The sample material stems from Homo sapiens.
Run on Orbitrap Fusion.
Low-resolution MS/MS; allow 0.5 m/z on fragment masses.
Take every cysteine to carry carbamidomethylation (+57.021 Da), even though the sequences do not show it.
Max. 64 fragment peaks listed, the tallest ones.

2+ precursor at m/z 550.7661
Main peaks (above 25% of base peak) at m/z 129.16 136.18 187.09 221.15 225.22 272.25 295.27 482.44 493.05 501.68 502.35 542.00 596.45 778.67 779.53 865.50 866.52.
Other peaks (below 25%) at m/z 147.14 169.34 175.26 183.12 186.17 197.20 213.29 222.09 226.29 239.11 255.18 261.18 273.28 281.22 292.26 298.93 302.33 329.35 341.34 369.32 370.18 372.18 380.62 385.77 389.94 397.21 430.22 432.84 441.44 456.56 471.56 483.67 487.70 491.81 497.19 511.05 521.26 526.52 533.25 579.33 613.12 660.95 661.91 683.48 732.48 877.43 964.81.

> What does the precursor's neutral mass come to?
(m/z − 1.00728) × 2 = 1099.518 Da.

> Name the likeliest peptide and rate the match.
{"HSPS[Phospho]LGIGPR": 0.98}

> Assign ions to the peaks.
ion	m/z
y1	175.26
y2	272.25
y3	329.35
y9^2	482.44
b2	225.22
y8-98	778.67
y9-98	865.50
a2	197.20
precursor-98^2	501.68
precursor-18^2	542.00
y9-98+i	866.52

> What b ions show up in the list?
b2.